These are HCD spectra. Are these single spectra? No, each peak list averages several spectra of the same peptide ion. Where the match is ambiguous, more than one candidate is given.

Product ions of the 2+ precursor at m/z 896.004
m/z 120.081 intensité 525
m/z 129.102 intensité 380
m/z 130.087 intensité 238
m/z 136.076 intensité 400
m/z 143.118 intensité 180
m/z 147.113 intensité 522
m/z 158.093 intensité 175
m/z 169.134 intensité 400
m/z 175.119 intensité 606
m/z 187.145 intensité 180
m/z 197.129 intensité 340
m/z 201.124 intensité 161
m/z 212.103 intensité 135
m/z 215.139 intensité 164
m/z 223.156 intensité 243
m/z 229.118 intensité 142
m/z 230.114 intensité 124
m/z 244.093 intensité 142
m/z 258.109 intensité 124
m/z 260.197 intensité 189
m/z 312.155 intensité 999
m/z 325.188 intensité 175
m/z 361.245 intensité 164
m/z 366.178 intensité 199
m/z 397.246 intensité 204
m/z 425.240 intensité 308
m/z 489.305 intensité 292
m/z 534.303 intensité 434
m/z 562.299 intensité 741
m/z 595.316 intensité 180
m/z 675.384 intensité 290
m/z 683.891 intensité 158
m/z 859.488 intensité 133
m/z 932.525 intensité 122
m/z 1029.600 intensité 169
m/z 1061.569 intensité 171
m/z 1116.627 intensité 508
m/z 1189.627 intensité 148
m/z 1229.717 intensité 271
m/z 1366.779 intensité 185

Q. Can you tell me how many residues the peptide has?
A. The peptide is 17 residues long.

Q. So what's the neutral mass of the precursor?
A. Subtract 1.00728 from the m/z and multiply the result by 2: 1789.993 Da.

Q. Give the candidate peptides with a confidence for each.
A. PVDLHISGLEQLGATIK
Certainty: very high, 99%

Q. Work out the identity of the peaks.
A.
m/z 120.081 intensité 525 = ?
m/z 129.102 intensité 380 = y(1)-H2O
m/z 130.087 intensité 238 = y(1)-NH3
m/z 136.076 intensité 400 = ?
m/z 143.118 intensité 180 = ?
m/z 147.113 intensité 522 = y(1)
m/z 158.093 intensité 175 = ?
m/z 169.134 intensité 400 = a(2)
m/z 175.119 intensité 606 = ?
m/z 187.145 intensité 180 = int(TI-CO)
m/z 197.129 intensité 340 = b(2)
m/z 201.124 intensité 161 = int(IS)
m/z 212.103 intensité 135 = int(GAT-H2O)
m/z 215.139 intensité 164 = int(TI)
m/z 223.156 intensité 243 = ?
m/z 229.118 intensité 142 = int(DL)
m/z 230.114 intensité 124 = int(GAT)
m/z 244.093 intensité 142 = ?
m/z 258.109 intensité 124 = int(EQ)
m/z 260.197 intensité 189 = y(2)
m/z 312.155 intensité 999 = b(3)
m/z 325.188 intensité 175 = ?
m/z 361.245 intensité 164 = y(3)
m/z 366.178 intensité 199 = int(DLH)
m/z 397.246 intensité 204 = a(4)
m/z 425.240 intensité 308 = b(4)
m/z 489.305 intensité 292 = y(5)
m/z 534.303 intensité 434 = a(5)
m/z 562.299 intensité 741 = b(5)
m/z 595.316 intensité 180 = b(11)++
m/z 675.384 intensité 290 = b(6)
m/z 683.891 intensité 158 = y(13)++
m/z 859.488 intensité 133 = y(8)
m/z 932.525 intensité 122 = b(9)
m/z 1029.600 intensité 169 = y(10)
m/z 1061.569 intensité 171 = b(10)
m/z 1116.627 intensité 508 = y(11)
m/z 1189.627 intensité 148 = b(11)
m/z 1229.717 intensité 271 = y(12)
m/z 1366.779 intensité 185 = y(13)